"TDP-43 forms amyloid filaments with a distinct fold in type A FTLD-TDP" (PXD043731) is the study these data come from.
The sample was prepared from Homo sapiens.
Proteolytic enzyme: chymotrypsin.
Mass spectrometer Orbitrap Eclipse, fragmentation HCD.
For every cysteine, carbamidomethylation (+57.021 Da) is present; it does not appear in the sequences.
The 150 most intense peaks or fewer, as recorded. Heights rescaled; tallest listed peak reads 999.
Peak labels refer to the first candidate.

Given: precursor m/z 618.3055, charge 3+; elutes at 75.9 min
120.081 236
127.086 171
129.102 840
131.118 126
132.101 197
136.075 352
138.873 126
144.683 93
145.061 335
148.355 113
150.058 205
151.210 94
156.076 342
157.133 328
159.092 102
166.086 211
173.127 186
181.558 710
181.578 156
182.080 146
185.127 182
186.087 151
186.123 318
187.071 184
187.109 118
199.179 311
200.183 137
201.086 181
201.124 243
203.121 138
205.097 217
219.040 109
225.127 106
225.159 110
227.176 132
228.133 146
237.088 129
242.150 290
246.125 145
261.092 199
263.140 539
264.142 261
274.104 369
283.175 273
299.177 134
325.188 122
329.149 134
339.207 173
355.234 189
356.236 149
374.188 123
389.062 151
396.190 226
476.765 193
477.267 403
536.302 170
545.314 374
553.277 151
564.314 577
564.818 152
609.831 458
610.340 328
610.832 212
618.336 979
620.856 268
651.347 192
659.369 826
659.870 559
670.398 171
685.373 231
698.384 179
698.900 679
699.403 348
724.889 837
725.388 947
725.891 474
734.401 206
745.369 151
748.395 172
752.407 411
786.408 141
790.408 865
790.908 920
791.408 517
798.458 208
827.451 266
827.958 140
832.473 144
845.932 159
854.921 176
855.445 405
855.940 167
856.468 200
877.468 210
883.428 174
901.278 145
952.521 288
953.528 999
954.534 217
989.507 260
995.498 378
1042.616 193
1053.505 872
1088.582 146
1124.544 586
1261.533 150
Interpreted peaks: 166.086: y1 +F, 564.314: y4 +IER, 545.314: y9²⁺, 609.831: y10²⁺ +E, 659.369: y11²⁺ +V, 724.889: y12²⁺ +M, 790.408: y13²⁺ +M, 854.921: y14²⁺ +E, 145.061: b2 +SG, 274.104: b3 +E, 536.302: y9-H2O²⁺, 845.932: y14-H2O²⁺, 242.150: int. AAV, 355.234: int. AAVI, 120.081: imm. F, 659.870: y11²⁺ M+1, 725.388: y12²⁺ M+1, 725.891: y12²⁺ M+2, 790.908: y13²⁺ M+1, 791.408: y13²⁺ M+2
Ranked matches:
* SGEMMVEQRAAVIERF (near certain, 99%)
Modified residues: none
Theoretical neutral mass: 1851.8971 Da
Matched intensity: 31%
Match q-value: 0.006
Precursor neutral mass: 1851.895 Da
Order not fixed by the main ion series: S1-G2, Q8-V12, I13-R15